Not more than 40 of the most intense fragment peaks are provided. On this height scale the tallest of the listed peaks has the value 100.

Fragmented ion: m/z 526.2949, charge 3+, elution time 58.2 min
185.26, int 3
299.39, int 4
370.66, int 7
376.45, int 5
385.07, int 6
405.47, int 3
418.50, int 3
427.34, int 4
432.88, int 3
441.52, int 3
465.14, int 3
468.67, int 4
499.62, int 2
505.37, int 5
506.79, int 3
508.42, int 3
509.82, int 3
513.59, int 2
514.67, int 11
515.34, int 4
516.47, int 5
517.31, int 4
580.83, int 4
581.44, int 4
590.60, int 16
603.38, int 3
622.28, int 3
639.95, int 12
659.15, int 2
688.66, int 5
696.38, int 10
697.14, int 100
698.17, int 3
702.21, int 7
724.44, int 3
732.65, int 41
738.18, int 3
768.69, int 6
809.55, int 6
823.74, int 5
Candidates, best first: {"IANVNK[Carbamidomethyl]ALDYIASK": "likely"}
Precursor neutral mass: 1575.863 Da
Fragment assignments:
418.50: y4
581.44: y5
696.38: y6
809.55: y7
405.47: y7 2+
590.60: y10 2+
639.95: y11 2+
697.14: y12 2+
732.65: y13 2+
185.26: b2
299.39: b3
768.69: b7

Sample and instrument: Biological source: Mus musculus. Experimental condition: strain: C57BL/6J; material: soleus muscle; treatment: hindlimb unloading. The digestion used trypsin. Which instrument? LTQ Orbitrap Elite. Fragment masses are of low resolution, good to about 0.5 m/z.